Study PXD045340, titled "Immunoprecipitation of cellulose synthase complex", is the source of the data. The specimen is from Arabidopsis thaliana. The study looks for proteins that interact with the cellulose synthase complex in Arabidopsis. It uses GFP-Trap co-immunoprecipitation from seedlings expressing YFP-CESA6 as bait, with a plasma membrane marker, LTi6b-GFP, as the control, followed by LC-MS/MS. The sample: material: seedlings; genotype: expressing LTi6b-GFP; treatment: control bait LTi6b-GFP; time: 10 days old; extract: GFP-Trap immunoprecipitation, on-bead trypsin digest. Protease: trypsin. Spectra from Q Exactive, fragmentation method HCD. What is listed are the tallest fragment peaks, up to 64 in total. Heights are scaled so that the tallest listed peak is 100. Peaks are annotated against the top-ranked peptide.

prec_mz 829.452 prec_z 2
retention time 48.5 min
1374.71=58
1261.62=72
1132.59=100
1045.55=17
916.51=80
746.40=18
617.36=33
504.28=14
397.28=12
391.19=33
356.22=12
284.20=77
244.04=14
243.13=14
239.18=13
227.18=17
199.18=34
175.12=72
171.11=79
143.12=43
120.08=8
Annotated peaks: a2 at 143.12 | b2 at 171.11 | y1 at 175.12 | IL-CO internal at 199.18 | IL internal at 227.18 | LE internal at 243.13 | b3 at 284.20 | ILE internal at 356.22 | y3 at 391.19 | b4 at 397.28 | y4 at 504.28 | y5 at 617.36 | y6 at 746.40 | y8 at 916.51 | y9 at 1045.55 | y10 at 1132.59 | y11 at 1261.62 | y12 at 1374.71
Peptide: AVILESEGIELITDR [very high, 99%]
Mods: none; Calculated monoisotopic mass: 1656.8934 Da; Backbone bonds with an ion: 11 of 14; Measured neutral mass: 1656.889 Da